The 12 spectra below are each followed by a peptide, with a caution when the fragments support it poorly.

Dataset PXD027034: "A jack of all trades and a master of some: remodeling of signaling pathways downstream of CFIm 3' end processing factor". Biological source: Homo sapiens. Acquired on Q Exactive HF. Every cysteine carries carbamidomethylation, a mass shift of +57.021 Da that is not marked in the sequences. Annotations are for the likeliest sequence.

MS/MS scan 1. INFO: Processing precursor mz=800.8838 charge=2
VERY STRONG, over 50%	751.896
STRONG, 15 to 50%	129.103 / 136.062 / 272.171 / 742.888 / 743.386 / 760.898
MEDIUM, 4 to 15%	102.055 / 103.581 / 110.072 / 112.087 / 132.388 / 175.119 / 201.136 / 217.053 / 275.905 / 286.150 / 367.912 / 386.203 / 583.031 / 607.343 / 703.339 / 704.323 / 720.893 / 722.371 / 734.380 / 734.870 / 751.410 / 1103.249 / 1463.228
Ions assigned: no ion series assigned
Plausible peptides: unknown

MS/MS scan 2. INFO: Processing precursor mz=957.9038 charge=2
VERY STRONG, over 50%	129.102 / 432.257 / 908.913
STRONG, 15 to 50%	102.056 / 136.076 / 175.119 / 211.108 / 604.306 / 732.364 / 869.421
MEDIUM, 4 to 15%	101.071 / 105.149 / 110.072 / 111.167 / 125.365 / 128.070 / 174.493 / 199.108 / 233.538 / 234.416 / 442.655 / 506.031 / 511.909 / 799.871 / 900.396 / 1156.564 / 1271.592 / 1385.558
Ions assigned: no ion series assigned
Plausible peptides: not identified

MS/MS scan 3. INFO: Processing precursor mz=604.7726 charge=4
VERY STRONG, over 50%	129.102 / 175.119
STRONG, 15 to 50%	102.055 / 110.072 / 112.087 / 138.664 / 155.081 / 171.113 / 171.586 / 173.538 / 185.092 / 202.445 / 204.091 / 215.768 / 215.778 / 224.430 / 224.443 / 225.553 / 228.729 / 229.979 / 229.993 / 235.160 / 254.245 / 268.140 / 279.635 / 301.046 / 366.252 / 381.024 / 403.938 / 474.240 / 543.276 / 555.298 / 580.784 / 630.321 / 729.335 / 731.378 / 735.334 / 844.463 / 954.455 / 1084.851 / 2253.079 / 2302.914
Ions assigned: no ion series assigned
Plausible peptides: unidentified

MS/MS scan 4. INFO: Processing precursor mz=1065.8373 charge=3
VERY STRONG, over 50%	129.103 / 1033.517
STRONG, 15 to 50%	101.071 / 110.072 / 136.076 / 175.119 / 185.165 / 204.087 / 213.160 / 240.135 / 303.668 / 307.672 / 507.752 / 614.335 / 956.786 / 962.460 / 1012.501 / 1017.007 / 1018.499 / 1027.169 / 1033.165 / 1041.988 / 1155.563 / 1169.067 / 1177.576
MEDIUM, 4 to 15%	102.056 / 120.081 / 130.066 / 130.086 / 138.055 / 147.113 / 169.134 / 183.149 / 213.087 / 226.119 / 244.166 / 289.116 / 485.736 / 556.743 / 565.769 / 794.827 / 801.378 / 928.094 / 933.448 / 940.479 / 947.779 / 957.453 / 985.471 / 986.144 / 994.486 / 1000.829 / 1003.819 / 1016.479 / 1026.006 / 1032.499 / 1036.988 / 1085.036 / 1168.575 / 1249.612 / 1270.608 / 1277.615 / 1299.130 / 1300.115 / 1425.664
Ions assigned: no ion series assigned
Plausible peptides: none found

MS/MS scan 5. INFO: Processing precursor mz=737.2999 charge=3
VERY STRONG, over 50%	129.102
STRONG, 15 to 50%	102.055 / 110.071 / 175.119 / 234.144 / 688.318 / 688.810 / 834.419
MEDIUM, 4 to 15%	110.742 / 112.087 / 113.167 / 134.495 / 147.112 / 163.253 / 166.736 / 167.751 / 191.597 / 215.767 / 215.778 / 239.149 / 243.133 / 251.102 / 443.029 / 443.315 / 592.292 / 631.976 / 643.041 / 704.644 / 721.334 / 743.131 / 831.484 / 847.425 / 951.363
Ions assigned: no ion series assigned
Plausible peptides: no confident match

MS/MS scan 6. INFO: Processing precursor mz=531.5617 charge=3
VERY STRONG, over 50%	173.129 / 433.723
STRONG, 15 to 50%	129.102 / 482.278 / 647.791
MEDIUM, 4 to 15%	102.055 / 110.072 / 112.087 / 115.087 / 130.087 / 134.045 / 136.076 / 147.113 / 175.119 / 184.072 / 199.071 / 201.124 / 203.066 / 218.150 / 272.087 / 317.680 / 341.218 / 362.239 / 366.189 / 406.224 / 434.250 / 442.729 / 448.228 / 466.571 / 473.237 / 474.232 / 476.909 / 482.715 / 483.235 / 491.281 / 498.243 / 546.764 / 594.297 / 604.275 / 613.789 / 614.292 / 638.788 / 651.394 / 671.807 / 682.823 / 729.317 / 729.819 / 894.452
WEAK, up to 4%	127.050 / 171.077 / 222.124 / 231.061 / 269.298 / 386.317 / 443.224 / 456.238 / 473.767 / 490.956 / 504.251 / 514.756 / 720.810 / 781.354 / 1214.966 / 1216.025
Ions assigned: no ion series assigned
Plausible peptides: not identified

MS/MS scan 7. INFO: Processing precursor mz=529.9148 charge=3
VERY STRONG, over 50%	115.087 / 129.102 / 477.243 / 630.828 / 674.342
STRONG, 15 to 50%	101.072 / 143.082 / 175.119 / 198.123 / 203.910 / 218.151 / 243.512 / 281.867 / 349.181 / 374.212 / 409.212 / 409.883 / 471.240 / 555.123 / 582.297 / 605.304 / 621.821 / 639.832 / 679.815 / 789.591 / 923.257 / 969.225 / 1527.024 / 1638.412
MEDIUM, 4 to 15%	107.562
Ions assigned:
* 175.12 = y1 +R
* 349.18 = y3 +SS
* 477.24 = y5 +GA
* 605.30 = y6 +Q
* 679.82 = y12^2
* 143.08 = b2 +AA
* 582.30 = y11-H3PO4^2
* 630.83 = y12-H3PO4^2
* 674.34 = y13-H3PO4^2
* 115.09 = a2
* 101.07 = Imm-Q
Plausible peptides:
1. AASPFRSS[Phospho]VQGASSR | tentative, 60%
2. AASPFRS[Phospho]SVQGASSR | doubtful, 35%
Taxon: Homo sapiens

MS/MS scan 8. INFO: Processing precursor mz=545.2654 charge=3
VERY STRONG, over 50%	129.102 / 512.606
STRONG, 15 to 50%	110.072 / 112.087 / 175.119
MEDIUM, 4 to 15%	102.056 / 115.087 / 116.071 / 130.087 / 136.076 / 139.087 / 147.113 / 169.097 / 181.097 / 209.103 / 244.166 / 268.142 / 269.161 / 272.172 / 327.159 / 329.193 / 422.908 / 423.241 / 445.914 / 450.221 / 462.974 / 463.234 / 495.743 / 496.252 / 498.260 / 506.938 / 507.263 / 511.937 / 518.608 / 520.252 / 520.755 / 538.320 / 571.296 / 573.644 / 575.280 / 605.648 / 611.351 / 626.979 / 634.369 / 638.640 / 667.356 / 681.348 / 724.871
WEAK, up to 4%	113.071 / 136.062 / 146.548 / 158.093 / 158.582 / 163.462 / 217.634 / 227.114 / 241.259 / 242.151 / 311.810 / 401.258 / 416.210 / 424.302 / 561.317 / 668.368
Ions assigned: no ion series assigned
Plausible peptides: unassigned

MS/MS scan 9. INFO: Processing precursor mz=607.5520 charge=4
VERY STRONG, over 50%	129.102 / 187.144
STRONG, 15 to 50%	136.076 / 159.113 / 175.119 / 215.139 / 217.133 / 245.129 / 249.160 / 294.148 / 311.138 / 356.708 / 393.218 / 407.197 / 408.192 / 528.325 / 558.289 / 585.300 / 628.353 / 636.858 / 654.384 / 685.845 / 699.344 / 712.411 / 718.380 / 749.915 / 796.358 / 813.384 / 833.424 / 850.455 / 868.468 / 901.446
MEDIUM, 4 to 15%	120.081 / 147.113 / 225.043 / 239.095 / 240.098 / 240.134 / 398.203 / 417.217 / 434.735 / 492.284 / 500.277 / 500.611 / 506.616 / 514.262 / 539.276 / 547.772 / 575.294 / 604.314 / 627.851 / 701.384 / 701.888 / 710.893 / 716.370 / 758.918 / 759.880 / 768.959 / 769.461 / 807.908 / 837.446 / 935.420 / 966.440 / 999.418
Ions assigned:
* 175.12 = y1 +R
* 528.33 = y4 +PQK
* 712.41 = y6 +PS
* 356.71 = y6^2
* 966.44 = y8 +SS[Phospho]
* 547.77 = y9^2 +K
* 604.31 = y10^2 +I
* 685.85 = y11^2 +Y
* 807.91 = y13^2 +PF
* 514.26 = b4
* 585.30 = b5 +A
* 699.34 = b6 +N
* 813.38 = b7 +N
* 407.20 = b7^2
* 868.47 = y8-H3PO4
* 434.74 = y8-H3PO4^2
* 636.86 = y11-H3PO4^2
* 758.92 = y13-H3PO4^2
* 240.13 = b2-NH3
* 120.08 = b2-H2O^2
* 796.36 = b7-NH3
* 901.45 = b16-H3PO4^2
* 408.19 = int(PFY)
* 492.28 = int(YIKS)
* 136.08 = Imm-Y
Plausible peptides:
1. KQEQANNPFYIKSS[Phospho]PSPQKR | leaning, 75%
2. KQEQANNPFYIKS[Phospho]SPSPQKR | doubtful, 20%
Taxon: Homo sapiens

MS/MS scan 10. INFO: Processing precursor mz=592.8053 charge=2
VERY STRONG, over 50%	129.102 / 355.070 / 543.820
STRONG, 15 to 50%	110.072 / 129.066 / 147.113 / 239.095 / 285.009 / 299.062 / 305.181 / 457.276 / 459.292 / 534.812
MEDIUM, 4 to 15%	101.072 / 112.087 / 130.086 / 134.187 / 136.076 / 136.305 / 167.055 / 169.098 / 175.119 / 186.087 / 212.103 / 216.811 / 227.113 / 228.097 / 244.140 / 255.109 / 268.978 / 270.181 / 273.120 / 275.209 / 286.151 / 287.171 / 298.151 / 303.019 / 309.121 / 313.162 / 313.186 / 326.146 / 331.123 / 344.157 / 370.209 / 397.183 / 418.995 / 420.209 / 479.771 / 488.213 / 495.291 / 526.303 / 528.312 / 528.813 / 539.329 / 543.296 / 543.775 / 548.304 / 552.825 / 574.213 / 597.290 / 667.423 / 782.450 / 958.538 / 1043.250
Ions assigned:
* 147.11 = y1 +K
* 305.18 = y3 +GT
* 420.21 = y4 +D
* 548.30 = y5 +K
* 244.14 = b2 +RS
* 129.10 = y1-H2O
* 130.09 = y1-NH3
* 287.17 = y3-H2O
* 227.11 = b2-NH3
* 313.16 = b3-H3PO4
* 539.33 = b5-H3PO4
* 667.42 = b6-H3PO4
* 782.45 = b7-H3PO4
* 543.82 = precursor-H3PO4^2
* 112.09 = Imm-R-NH3
Plausible peptides:
1. RSS[Phospho]IIKDGTK | fairly confident, 85%
2. RS[Phospho]SIIKDGTK | doubtful, 10%
Modifications: phosphorylation on S3
Elemental formula: C46H86N15O19P
Taxon: Homo sapiens

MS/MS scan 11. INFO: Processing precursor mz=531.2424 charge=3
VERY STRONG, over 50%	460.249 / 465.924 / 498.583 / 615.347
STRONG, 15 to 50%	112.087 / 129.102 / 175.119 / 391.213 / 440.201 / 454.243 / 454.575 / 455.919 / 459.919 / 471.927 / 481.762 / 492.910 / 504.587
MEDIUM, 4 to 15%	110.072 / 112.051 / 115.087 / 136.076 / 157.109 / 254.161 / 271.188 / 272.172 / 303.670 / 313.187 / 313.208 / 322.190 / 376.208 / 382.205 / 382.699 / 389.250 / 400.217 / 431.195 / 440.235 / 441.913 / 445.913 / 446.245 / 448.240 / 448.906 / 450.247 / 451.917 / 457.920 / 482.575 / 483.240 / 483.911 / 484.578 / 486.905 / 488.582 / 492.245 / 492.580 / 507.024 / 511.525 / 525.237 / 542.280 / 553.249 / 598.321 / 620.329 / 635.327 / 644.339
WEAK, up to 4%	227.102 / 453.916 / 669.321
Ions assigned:
* 175.12 = y1 +R
* 389.25 = y3 +LT
* 615.35 = y5 +PE
* 313.21 = b2 +RR
* 157.11 = b2^2
* 598.32 = y5-NH3
* 669.32 = y11-H3PO4^2
* 313.19 = b5-H3PO4^2
* 440.20 = b7-H3PO4^2
* 553.25 = b9-H3PO4^2
* 498.58 = precursor-H3PO4^3
* 525.24 = precursor-H2O^3
* 112.09 = Imm-R-NH3
Plausible peptides:
1. RRSS[Phospho]RSS[Phospho]PELTR | doubtful, 35%
2. RRS[Phospho]SRSS[Phospho]PELTR | doubtful, 35%
3. RRSSRS[Phospho]S[Phospho]PELTR | doubtful, 10%
4. RRS[Phospho]SRS[Phospho]SPELTR | doubtful, 5%
Taxon: Homo sapiens

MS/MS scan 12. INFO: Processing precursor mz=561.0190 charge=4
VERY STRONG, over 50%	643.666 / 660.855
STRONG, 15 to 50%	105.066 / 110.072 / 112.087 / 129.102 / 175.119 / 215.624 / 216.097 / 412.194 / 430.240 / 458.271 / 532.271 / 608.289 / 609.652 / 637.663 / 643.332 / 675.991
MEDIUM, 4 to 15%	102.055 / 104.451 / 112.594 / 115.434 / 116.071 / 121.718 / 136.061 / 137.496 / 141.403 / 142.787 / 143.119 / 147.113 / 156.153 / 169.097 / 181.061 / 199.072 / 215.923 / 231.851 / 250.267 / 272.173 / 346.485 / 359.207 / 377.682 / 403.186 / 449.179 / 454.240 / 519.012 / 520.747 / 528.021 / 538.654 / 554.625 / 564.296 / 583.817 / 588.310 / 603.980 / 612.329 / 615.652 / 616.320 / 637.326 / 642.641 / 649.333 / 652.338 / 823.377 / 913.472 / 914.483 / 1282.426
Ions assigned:
* 175.12 = y1 +R
* 430.24 = y4 +PAS
* 215.62 = y4^2
* 588.31 = y6 +GT
* 913.47 = y9 +PVE
* 583.82 = y11^2 +PR
* 612.33 = y12^2 +G
* 660.86 = y13^2 +P
* 675.99 = y19^3
* 216.10 = b2 +SQ
* 377.68 = b7^2
* 652.34 = y13-NH3^2
* 199.07 = b2-NH3
* 823.38 = b8-H3PO4
* 412.19 = b8-H3PO4^2
* 169.10 = int(PA)
* 102.06 = Imm-E
* 110.07 = Imm-H
* 112.09 = Imm-R-NH3
* 914.48 = y9 13C
Plausible peptides:
1. SQTHRGSS[Phospho]PGPRPVEGTPASR | leaning, 80%